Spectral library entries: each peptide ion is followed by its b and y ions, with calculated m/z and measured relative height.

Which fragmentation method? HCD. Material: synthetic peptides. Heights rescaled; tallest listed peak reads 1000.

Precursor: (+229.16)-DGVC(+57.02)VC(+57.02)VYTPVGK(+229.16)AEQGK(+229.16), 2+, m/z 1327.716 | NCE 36
345.1971,220(b1)  376.2757,120(y1)  402.2186,170(b2)  433.2972,140(y2)  501.2870,310(b3)
561.3558,170(y3)  661.3177,630(b4)  686.4216,170(y9(2+))  690.3984,160(y4)  736.9455,60(y10(2+))
760.3861,370(b5)  761.4355,250(y5)  818.4772,90(y11(2+))  920.4167,710(b6)  947.5020,120(b13(2+))
948.0267,50(y13(2+))  983.0206,60(b14(2+))  997.5609,70(y14(2+))  1019.4852,530(b7)  1047.5419,120(b15(2+))
1077.5762,90(y15(2+))  1111.5712,60(b16(2+))  1118.6934,100(y6)  1155.6211,150(y17(2+))  1175.7148,530(y7)
1182.5485,530(b8)  1283.5962,350(b9)  1371.8361,1000(y9)  1472.8837,330(y10)  1635.9470,230(y11)
1735.0154,80(y12)  1895.0461,100(y13)

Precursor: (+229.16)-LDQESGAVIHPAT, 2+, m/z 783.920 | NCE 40
120.0655,30(y1)  191.1026,100(y2)  288.1554,550(y3)  343.2543,220(b1)  425.2143,30(y4)
458.2812,640(b2)  586.3398,200(b3)  715.3824,220(b4)  802.4144,110(b5)  859.4359,470(b6)
930.4730,1000(b7)  1029.5414,500(b8)  1142.6255,100(b9)

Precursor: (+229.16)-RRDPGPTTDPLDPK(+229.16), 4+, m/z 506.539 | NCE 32
237.1679,470(y2(2+))  294.6814,40(y3(2+))  329.2033,50(b3(2+))  376.2757,270(y1)  386.2713,30(b1)
409.2211,440(b9(3+))  441.5720,60(b10(3+))  473.3285,810(y2)  517.6090,70(b12(3+))  555.8145,20(b8(2+))
588.3555,150(y3)  613.3279,1000(b9(2+))  657.3994,90(b3)  661.8544,260(b10(2+))  718.3964,80(b11(2+))
775.9099,170(b12(2+))

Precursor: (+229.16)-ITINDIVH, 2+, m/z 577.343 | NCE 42
156.0768,1000(y1)  255.1452,130(y2)  343.2543,190(b1)  444.3019,250(b2)  557.3860,140(b3)
671.4290,100(b4)  786.4559,950(b5)  899.5400,80(b6)  998.6083,10(b7)

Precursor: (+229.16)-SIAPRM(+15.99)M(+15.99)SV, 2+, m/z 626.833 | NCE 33
205.1183,190(y2)  317.2022,470(b1)  352.1537,70(y3)  377.7423,320(b5(2+))  430.2863,390(b2)
451.2600,110(b6(2+))  499.1891,80(y4)  501.3234,1000(b3)  524.7777,140(b7(2+))  568.2937,180(b8(2+))
752.3430,100(y6)  823.3801,130(y7)  936.4641,80(y8)

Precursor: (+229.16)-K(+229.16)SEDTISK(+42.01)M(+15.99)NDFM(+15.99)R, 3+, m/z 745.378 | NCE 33
175.1190,130(y1)  294.2177,40(b1(2+))  322.1544,10(y2)  337.7337,30(b2(2+))  402.2550,130(b3(2+))
459.7685,1000(b4(2+))  469.2228,150(y3)  510.2923,300(b5(2+))  551.7365,10(y8(2+))  566.8344,280(b6(2+))
584.2497,10(y4)  587.4281,20(b1)  610.3503,130(b7(2+))  695.4031,150(b8(2+))  698.2927,30(y5)
768.9208,30(b9(2+))  825.9423,10(b10(2+))  845.3281,20(y6)  883.4557,60(b11(2+))  918.5297,30(b4)
1030.5077,10(b13(2+))  1102.4656,20(y8)  1132.6614,30(b6)  1219.6935,20(b7)  1316.5973,10(y10)

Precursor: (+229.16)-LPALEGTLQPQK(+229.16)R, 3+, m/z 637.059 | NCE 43
175.1190,410(y1)  343.2543,1000(b1)  379.2477,110(y4(2+))  440.3070,100(b2)  443.2770,40(y5(2+))
499.8191,20(y6(2+))  511.3441,560(b3)  532.3768,60(y2)  550.3429,10(y7(2+))  578.8536,110(y8(2+))
624.4282,380(b4)  660.4354,30(y3)  699.9169,70(y10(2+))  735.4355,70(y11(2+))  753.4708,160(b5)
757.4882,480(y4)  783.9619,190(y12(2+))  810.4922,210(b6)  885.5468,90(y5)  911.5400,120(b7)
998.6309,120(y6)  1024.6240,20(b8)  1099.6785,50(y7)  1152.6826,10(b9)  1156.7000,230(y8)
1285.7426,160(y9)  1398.8267,70(y10)  1469.8638,80(y11)  1566.9165,40(y12)

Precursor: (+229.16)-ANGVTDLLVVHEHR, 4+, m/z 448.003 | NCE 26
175.1190,90(y1)  289.6433,60(y4(2+))  301.2073,30(b1)  312.1779,104(y2)  339.1775,60(y5(2+))
388.7117,134(y6(2+))  406.8912,30(y10(3+))  415.2502,104(b2)  441.2205,75(y3)  445.2538,328(y7(2+))
472.2717,1000(b3)  501.7958,269(y8(2+))  559.3093,269(y9(2+))  571.3401,254(b4)  578.2794,209(y4)
609.8331,657(y10(2+))  677.3478,269(y5)  776.4162,194(y6)  787.4147,45(b6)  889.5002,60(y7)

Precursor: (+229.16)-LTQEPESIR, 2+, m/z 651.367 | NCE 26
175.1190,410(y1)  288.2030,40(y2)  343.2543,390(b1)  375.2350,400(y3)  444.3019,120(b2)
572.3605,140(b3)  601.3304,850(y5)  701.4031,1000(b4)  730.3730,70(y6)  798.4559,20(b5)
858.4316,90(y7)  927.4985,310(b6)  959.4792,370(y8)  1014.5305,170(b7)  1127.6146,140(b8)

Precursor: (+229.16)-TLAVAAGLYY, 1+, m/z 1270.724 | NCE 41
331.2179,480(b1)  345.1445,10(y2)  444.3019,630(b2)  515.3391,1000(b3)  614.4075,420(b4)
685.4446,260(b5)  756.4817,90(b6)  813.5032,70(b7)